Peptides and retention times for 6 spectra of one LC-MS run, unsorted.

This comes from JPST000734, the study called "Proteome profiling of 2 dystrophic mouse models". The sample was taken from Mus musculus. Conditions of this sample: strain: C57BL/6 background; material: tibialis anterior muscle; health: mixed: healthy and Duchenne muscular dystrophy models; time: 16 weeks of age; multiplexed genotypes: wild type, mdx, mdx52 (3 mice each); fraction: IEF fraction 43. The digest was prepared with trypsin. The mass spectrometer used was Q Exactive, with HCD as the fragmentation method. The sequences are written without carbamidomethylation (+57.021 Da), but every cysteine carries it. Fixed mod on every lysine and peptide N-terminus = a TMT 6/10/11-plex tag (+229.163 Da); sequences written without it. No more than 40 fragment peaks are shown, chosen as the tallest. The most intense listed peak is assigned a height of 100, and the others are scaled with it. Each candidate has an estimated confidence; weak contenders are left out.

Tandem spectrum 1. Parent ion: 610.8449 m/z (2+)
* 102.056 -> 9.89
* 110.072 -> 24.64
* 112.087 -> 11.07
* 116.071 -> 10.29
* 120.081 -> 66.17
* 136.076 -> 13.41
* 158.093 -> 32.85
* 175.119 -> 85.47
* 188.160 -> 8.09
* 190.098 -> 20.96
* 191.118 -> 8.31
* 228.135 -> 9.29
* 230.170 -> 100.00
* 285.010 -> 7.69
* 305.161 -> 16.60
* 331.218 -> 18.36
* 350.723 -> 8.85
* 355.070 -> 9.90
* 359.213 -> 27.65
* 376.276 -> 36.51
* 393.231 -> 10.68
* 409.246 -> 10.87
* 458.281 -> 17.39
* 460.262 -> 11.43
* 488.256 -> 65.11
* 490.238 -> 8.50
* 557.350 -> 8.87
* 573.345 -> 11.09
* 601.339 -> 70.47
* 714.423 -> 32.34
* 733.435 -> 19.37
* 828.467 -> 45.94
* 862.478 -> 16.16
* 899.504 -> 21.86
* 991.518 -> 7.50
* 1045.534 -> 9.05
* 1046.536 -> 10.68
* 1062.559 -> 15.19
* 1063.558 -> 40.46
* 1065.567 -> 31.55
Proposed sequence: EEILNAFR
Assignment confidence: almost certain
Matched peaks: 102.056 [immonium E], 112.087 [immonium R-NH3], 120.081 [immonium F], 158.093 [y1-NH3], 175.119 [y1], 228.135 [int LN], 230.170 [whole tag], 305.161 [y2-NH3], 331.218 [a1], 359.213 [b1], 460.262 [a2], 488.256 [b2], 490.238 [y4-NH3], 573.345 [a3], 601.339 [b3], 714.423 [b4], 733.435 [y6], 828.467 [b5], 862.478 [y7], 899.504 [b6]
Retention time: 48.7 min

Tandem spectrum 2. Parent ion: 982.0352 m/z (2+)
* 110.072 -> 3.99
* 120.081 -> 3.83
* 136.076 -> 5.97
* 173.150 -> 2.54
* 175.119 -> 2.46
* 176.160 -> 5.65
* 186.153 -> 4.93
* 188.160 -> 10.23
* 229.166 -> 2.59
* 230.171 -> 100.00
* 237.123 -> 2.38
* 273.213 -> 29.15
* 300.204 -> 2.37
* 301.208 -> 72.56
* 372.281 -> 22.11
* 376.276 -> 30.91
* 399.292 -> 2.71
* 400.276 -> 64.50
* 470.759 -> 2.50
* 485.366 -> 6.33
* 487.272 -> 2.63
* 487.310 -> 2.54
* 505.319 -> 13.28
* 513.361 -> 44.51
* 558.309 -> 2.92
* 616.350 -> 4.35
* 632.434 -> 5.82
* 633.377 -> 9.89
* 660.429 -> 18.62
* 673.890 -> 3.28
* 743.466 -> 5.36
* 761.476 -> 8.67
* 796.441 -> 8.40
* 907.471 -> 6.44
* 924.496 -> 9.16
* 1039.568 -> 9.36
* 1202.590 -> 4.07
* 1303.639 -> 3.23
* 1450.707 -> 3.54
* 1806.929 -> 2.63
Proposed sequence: AVLFTYDQYQEK
Assignment confidence: almost certain
Matched peaks: 120.081 [immonium F], 136.076 [immonium Y], 230.171 [whole tag], 273.213 [a1], 301.208 [b1], 372.281 [a2], 376.276 [y1], 400.276 [b2], 485.366 [a3], 487.310 [y2-H2O], 505.319 [y2], 513.361 [b3], 616.350 [y3-NH3], 632.434 [a4], 633.377 [y3], 660.429 [b4], 743.466 [b5-H2O], 761.476 [b5], 796.441 [y4], 907.471 [y5-NH3], 924.496 [y5], 1039.568 [b7], 1202.590 [y7], 1303.639 [y8], 1450.707 [y9]
Retention time: 50.5 min

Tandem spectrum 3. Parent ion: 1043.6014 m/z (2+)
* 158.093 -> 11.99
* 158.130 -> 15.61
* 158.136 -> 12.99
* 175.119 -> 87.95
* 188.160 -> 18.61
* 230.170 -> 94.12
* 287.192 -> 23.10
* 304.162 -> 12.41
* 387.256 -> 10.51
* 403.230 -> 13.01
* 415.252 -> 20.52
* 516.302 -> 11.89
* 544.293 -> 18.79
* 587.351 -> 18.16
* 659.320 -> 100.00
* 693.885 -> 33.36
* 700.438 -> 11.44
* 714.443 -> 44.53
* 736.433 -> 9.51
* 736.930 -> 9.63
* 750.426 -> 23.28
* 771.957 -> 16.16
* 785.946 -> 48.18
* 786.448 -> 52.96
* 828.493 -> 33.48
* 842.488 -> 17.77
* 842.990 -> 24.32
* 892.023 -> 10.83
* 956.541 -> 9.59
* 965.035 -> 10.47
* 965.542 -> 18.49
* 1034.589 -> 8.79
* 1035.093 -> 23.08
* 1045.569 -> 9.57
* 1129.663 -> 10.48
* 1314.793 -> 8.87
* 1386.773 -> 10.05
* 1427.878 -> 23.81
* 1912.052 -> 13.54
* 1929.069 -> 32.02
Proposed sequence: GQEDLKEQLAIVER
Assignment confidence: almost certain
Matched peaks: 158.093 [y1-NH3], 175.119 [y1], 230.170 [whole tag], 287.192 [b1], 304.162 [y2], 387.256 [a2], 403.230 [y3], 415.252 [b2], 516.302 [a3], 544.293 [b3], 587.351 [y5], 659.320 [b4], 693.885 [b8^2], 700.438 [y6], 714.443 [y10^2], 750.426 [b9^2], 771.957 [y11^2], 785.946 [b10^2], 786.448 [b10^2 iso1], 828.493 [y7], 842.488 [b11^2], 842.990 [b11^2 iso1], 892.023 [b12^2], 956.541 [b13^2], 1034.589 [precursor-H2O^2], 1035.093 [precursor-NH3^2], 1129.663 [b6], 1314.793 [y9], 1386.773 [b8], 1427.878 [y10]
Retention time: 45.1 min

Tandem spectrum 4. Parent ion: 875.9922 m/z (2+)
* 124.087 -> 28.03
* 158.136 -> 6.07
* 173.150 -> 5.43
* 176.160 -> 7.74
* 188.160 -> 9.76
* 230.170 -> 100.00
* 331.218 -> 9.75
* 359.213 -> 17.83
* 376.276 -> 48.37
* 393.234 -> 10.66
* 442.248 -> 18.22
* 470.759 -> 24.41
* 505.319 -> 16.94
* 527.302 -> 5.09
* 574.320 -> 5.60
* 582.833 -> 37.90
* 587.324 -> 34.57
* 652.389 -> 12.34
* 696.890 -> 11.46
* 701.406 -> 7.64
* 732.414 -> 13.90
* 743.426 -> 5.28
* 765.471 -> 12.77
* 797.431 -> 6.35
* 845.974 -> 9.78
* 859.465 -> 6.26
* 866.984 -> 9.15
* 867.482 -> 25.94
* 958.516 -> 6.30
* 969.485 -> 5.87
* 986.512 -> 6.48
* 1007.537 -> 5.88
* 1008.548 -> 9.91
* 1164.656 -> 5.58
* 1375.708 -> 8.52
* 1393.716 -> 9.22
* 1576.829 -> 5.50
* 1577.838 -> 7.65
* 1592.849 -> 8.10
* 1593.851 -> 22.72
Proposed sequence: ELDRNELFEK
Assignment confidence: almost certain
Matched peaks: 230.170 [whole tag], 331.218 [a1], 359.213 [b1], 376.276 [y1], 505.319 [y2], 574.320 [y7-NH3^2], 582.833 [y7^2], 587.324 [b3], 652.389 [y3], 696.890 [y9^2], 743.426 [b4], 765.471 [y4], 866.984 [precursor-H2O^2], 867.482 [precursor-NH3^2], 958.516 [a6], 969.485 [b6-NH3], 986.512 [b6], 1164.656 [y7], 1375.708 [b9]
Retention time: 40.5 min

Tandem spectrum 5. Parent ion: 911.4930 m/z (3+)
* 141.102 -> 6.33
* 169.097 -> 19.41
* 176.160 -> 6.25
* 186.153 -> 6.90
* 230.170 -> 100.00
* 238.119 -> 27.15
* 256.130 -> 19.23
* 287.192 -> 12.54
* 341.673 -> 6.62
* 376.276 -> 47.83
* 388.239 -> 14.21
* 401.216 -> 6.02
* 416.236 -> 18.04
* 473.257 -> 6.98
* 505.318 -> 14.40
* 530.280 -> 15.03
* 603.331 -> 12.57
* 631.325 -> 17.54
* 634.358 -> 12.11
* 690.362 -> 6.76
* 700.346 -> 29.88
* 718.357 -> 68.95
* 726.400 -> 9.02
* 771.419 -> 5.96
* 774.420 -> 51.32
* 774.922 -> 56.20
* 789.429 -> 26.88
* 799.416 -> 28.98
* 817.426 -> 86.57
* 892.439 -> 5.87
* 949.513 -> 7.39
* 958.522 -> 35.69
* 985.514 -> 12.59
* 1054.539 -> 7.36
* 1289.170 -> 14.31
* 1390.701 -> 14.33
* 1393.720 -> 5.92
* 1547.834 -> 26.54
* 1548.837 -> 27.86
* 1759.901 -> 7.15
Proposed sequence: GEGGTSVPASLPGGSKEEEEK
Assignment confidence: almost certain
Matched peaks: 141.102 [int PA-CO], 169.097 [int PA], 230.170 [whole tag], 238.119 [int PAS-H2O], 256.130 [int PAS], 287.192 [b1], 376.276 [y1], 388.239 [a2], 416.236 [b2], 473.257 [b3], 505.318 [y2], 530.280 [b4], 603.331 [a5], 631.325 [b5], 634.358 [y3], 690.362 [a6], 700.346 [b6-H2O], 718.357 [b6], 774.420 [y10^2], 774.922 [y10^2 iso1], 789.429 [a7], 799.416 [b7-H2O], 817.426 [b7], 892.439 [y5], 949.513 [y14-H2O^2], 958.522 [y14^2], 985.514 [b9], 1054.539 [b10-H2O], 1547.834 [y10], 1548.837 [y10 iso1]
Retention time: 34.7 min

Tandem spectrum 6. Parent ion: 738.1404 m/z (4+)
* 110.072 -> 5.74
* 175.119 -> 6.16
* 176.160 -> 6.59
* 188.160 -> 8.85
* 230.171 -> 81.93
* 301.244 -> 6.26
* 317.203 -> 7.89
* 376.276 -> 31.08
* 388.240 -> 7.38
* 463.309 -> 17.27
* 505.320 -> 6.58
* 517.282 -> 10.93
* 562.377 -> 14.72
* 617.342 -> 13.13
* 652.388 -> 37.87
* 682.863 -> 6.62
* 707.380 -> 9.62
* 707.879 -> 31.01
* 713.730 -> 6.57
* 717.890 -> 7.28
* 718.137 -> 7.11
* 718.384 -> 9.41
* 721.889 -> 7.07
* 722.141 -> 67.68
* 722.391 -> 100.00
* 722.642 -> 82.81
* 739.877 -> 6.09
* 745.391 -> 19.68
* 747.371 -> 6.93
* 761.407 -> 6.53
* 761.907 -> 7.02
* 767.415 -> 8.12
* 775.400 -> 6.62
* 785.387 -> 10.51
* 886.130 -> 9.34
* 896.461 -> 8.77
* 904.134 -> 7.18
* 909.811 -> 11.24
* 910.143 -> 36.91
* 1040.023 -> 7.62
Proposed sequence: SAETEKEMANM[Oxidation]KEDFEK
Assignment confidence: almost certain
Matched peaks: 230.171 [whole tag], 317.203 [b1], 376.276 [y1], 388.240 [b2], 505.320 [y2], 517.282 [b3], 617.342 [b7^2], 652.388 [y3], 682.863 [b8^2], 718.384 [b9^2], 722.141 [precursor-CH4SO^4], 722.391 [precursor-CH4SO^4 iso1], 722.642 [precursor-CH4SO^4 iso2], 747.371 [b5], 767.415 [y4], 775.400 [b10^2], 896.461 [y5]
Retention time: 35.2 min